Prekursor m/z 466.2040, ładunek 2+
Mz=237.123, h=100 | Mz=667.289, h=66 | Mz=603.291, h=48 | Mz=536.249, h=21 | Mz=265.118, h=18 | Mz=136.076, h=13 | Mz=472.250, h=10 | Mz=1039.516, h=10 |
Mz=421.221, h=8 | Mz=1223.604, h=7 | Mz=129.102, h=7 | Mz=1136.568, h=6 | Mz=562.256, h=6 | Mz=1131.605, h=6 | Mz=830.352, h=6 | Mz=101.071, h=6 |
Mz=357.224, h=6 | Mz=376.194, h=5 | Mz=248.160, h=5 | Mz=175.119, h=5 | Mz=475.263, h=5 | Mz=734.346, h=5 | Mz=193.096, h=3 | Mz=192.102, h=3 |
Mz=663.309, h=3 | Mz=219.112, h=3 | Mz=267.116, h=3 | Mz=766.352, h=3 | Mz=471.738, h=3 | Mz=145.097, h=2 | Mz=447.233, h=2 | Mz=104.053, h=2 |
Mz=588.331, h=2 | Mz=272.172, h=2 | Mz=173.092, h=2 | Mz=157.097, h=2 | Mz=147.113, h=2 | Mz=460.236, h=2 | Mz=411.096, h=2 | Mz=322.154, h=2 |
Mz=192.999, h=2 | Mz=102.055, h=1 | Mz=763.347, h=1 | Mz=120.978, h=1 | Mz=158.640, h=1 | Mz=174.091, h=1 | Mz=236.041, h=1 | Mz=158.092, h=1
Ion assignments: 175.12 is y1 | 322.15 is y2 | 421.22 is y3 | 536.25 is y4 | 667.29 is y5 | 830.35 is y6 | 265.12 is b2 | 158.09 is y1-NH3 | 357.22 is y3-CH4SO | 472.25 is y4-CH4SO | 603.29 is y5-CH4SO | 766.35 is y6-CH4SO | 237.12 is a2 | 104.05 is immonium M | 136.08 is immonium Y
Candidates:
  TYMDVM[Oxidation]R | near certain
Chemical formula: C38H62N10O13S2; Precursor mass error: -0.5 ppm; Intensity explained: 73%; Cleavages seen: 6 of 6; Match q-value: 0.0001; Taxon: Homo sapiens; Observed mass: 930.393 Da

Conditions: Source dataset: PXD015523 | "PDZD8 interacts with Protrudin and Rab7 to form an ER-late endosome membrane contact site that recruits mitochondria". The origin of the sample is Homo sapiens. The sample: strain: HCT116; material: cells; treatment: DSP crosslinking; extract: immunoprecipitation, on-bead tryptic digest. Peptides were generated by digestion with trypsin. The instrument was Q Exactive Plus. These are deconvoluted peaks, so an ion of higher charge, the precursor included, can appear at its 1+ m/z.